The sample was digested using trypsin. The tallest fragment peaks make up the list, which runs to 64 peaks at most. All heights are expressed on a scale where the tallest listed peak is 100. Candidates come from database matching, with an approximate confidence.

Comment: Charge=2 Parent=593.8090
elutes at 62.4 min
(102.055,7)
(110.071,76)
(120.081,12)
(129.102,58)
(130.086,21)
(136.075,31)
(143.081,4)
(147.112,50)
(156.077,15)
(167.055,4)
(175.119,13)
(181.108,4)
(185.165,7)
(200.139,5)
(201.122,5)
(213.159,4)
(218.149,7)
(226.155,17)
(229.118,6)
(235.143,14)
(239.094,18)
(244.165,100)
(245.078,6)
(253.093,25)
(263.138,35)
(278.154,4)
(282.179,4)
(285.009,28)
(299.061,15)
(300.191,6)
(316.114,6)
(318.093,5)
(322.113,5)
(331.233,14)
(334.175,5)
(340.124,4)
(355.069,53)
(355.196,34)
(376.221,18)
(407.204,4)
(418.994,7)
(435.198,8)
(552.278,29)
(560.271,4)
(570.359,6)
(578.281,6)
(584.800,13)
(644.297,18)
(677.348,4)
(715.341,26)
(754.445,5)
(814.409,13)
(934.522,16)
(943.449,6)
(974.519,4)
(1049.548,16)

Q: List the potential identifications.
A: HN(deam)SIVYVEPK
Est. probability: 99%

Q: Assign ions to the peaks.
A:
244.165 → y2+
110.071 → imm. H
129.102 → y1-H2O+
147.112 → y1+
263.138 → int(VY)
355.196 → y3-H2O+
136.075 → imm. Y
552.278 → b5+
715.341 → b6+
253.093 → b2+
130.086 → y1-NH3+
376.221 → int(IVY)
226.155 → y2-H2O+
1049.548 → y9+
934.522 → y8+
235.143 → int(VY-CO)
814.409 → b7+
584.800 → prec-H2O++
435.198 → b4-H2O+
102.055 → imm. E
185.165 → int(IV-CO)
943.449 → b8+
229.118 → int(VE)
300.191 → int(SIV)
201.122 → int(SI)
322.113 → b3-H2O+
340.124 → b3+
213.159 → int(IV)
282.179 → int(SIV-H2O)

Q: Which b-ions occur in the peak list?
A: b2, b3, b5, b6, b7 and b8.

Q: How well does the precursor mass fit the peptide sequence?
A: +0.4 ppm, based on a calculated m/z of 593.8088.

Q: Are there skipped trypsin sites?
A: Count: 0.